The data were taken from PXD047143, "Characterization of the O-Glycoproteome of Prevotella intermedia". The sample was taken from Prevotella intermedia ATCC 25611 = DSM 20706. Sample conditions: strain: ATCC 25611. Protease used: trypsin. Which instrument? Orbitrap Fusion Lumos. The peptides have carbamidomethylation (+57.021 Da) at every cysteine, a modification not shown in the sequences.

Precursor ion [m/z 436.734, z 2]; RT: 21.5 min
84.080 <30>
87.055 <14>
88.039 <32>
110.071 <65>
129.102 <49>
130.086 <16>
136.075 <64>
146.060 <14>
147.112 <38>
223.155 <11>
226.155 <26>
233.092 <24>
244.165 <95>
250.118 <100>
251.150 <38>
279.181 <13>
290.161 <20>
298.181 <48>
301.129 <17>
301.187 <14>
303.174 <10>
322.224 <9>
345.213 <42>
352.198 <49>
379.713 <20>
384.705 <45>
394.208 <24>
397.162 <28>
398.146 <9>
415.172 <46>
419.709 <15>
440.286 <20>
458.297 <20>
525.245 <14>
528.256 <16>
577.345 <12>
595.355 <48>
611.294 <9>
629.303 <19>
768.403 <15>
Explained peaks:
  147.11 y1
  244.17 y2
  345.21 y3
  458.30 y4
  595.36 y5
  298.18 y5^2
  379.71 y6^2
  415.17 b3
  528.26 b4
  629.30 b5
  129.10 y1-H2O
  130.09 y1-NH3
  226.16 y2-H2O
  440.29 y4-H2O
  577.35 y5-H2O
  397.16 b3-H2O
  398.15 b3-NH3
  611.29 b5-H2O
  87.06 a1
  250.12 a2
  223.16 internal-HL-CO
  251.15 internal-HL
  301.13 internal-YH
  352.20 internal-HLT
  84.08 immonium K-NH3
  110.07 immonium H
  136.08 immonium Y
Top candidate: NYHLTPK (very high, 99%)
Chemical formula: C40H61N11O11; Matched intensity: 79%; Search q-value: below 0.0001; Organism: Prevotella intermedia; Measured neutral mass: 871.453 Da